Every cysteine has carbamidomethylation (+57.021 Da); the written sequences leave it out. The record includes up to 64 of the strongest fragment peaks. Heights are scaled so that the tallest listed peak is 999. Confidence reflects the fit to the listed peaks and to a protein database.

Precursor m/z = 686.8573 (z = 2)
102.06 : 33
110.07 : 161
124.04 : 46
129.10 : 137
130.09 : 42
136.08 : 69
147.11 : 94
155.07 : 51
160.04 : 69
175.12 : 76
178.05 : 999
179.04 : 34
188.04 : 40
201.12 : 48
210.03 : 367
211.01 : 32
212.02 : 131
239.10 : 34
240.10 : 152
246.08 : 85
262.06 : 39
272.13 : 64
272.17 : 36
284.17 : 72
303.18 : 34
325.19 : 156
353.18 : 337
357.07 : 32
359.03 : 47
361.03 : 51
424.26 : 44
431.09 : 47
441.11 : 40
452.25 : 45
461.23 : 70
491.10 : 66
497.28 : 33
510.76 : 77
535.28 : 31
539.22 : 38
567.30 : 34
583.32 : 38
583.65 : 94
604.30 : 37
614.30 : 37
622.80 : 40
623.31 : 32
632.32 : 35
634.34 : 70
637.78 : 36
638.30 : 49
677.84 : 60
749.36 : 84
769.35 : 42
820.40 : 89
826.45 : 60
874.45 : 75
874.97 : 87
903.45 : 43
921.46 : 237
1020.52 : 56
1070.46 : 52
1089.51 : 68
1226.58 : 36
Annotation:
110.07,imm. H
129.10,y1-H2O
130.09,y1-NH3
147.11,y1
240.10,b2
284.17,y2
325.19,a3
353.18,b3
424.26,a4
452.25,b4
461.23,y8²⁺
497.28,y4
510.76,y9²⁺
535.28,b5-H2O
567.30,y10²⁺
634.34,y5
677.84,p-H2O²⁺
749.36,y6
820.40,y7
903.45,y8-H2O
921.46,y8
1020.52,y9
1089.51,b10
1226.58,b11
Interpretation: [-17.0265]-QQIVTADHNVHK (secure)
Modifications: cyclisation to pyroglutamate on the N-terminus | Elemental formula: C59H93N19O19 | Mass error: +7.7 ppm | Intensity explained: 40% | Cleavages seen: 9 of 11 | Measured neutral mass: 1371.700 Da | Order not shown by the fragments: Q1-Q2, N9-V10

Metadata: Enzyme: trypsin. Spectra from Q Exactive, fragmentation method HCD.